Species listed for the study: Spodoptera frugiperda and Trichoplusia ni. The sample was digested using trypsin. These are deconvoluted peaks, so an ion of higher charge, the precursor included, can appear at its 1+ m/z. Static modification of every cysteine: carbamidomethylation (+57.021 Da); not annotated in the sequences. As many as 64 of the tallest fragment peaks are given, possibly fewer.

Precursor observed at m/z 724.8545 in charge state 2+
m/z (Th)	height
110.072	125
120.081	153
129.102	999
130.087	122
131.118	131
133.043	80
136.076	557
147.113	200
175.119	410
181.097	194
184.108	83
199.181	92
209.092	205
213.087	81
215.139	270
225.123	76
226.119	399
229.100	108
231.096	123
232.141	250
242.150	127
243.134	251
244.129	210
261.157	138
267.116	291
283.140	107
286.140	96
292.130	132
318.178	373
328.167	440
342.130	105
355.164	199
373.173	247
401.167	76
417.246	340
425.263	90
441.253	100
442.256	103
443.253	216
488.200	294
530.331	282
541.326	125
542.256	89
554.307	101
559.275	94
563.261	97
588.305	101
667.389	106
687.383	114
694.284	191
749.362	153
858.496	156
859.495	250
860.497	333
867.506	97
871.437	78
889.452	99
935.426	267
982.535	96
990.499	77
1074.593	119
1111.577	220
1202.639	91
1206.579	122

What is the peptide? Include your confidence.
IEESTW[Oxidation]VLQDGR
Match probability: 90%

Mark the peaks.
175.119 → y(1)
215.139 → a(2)
243.134 → b(2)
232.141 → y(2)
1206.579 → y(10)
687.383 → y(6)
588.305 → y(5)
889.452 → y(7)
871.437 → y(7)-H2O
990.499 → y(8)
225.123 → b(2)-H2O